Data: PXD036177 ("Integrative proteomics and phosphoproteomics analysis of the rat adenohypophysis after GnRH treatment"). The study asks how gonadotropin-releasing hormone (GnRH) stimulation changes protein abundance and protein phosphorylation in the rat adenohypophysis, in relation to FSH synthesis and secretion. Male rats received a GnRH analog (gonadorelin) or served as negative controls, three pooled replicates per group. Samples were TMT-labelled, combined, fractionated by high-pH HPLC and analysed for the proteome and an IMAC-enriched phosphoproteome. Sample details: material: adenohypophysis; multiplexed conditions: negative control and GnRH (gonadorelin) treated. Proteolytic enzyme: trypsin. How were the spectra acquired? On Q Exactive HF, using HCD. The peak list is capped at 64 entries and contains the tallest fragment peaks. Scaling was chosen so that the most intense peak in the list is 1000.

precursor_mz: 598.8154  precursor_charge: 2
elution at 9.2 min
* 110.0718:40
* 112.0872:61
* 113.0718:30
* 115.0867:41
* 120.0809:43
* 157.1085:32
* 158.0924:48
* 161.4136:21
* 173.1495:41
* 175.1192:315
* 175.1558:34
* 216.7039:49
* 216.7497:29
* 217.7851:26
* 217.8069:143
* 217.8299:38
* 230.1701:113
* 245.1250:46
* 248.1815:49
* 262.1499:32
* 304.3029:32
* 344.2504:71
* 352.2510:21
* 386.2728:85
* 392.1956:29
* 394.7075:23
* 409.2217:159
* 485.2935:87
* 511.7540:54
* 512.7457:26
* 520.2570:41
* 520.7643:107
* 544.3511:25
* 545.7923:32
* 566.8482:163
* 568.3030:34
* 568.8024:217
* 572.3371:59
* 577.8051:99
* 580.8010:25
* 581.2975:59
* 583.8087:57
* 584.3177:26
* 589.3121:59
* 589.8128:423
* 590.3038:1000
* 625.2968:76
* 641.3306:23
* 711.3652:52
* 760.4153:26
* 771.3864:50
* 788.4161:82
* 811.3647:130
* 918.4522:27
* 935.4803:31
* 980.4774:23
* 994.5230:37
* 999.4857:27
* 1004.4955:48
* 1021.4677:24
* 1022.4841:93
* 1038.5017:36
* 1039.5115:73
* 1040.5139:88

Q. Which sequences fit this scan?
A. [+229.1629]-RGESEFSR (prob. 0.95)

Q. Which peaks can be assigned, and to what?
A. 175.1192 is y1, 262.1499 is y2, 409.2217 is y3, 625.2968 is y5, 811.3647 is y7, 386.2728 is b1, 572.3371 is b3, 788.4161 is b5, 394.7075 is b5++, 935.4803 is b6, 511.7540 is b7++, 157.1085 is y1-H2O, 158.0924 is y1-NH3, 245.1250 is y2-NH3, 392.1956 is y3-NH3, 520.2570 is y4-H2O, 771.3864 is b5-NH3, 918.4522 is b6-NH3, 1004.4955 is b7-H2O, 544.3511 is a3, 760.4153 is a5, 589.8128 is prec-H2O++, 590.3038 is prec-NH3++, 112.0872 is R-NH3 immonium, 120.0809 is F immonium, 230.1701 is cleaved tag

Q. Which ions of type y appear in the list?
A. y1, y2, y3, y5 and y7.

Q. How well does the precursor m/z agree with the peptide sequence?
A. Calculation gives m/z 598.8147, hence an error of +1.2 ppm.

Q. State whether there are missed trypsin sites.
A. 1, on the C-terminal side of R1.